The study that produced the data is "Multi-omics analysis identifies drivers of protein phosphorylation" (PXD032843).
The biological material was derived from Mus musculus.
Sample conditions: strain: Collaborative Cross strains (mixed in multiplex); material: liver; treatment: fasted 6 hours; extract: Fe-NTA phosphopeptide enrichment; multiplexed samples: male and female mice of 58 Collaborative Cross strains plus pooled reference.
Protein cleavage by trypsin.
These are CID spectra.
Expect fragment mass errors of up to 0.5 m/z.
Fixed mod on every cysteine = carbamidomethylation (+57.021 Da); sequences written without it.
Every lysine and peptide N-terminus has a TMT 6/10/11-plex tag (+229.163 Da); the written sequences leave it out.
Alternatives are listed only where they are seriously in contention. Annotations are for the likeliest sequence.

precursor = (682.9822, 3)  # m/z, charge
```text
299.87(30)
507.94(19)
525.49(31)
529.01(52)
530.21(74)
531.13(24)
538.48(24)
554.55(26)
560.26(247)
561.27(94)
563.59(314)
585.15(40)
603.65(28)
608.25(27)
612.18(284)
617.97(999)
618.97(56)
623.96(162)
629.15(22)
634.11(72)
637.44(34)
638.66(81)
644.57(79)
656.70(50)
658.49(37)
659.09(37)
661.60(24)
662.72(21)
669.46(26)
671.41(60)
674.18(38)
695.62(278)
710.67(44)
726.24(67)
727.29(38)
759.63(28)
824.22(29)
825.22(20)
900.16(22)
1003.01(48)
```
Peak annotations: b3 at 530.21 | b3 iso1 at 531.13 | y3 at 560.26 | y3 iso1 at 561.27 | b9-98(2+) at 563.59 | b9(2+) or b10-98(2+) at 612.18 | y8(2+) at 638.66 | b11-98(2+) at 695.62 | y5-98 at 726.24
Possible sequences:
1. GNEPGSERS(ph)PS(ph)PSK, high, 95%
PTMs: phosphorylation on S9 and phosphorylation on S11 | Elemental formula: C73[13C]8H135N21[15N]2O34P2 | Precursor mass error: +1.1 ppm | Cleavages seen: 3 of 13 | Taxon: Mus musculus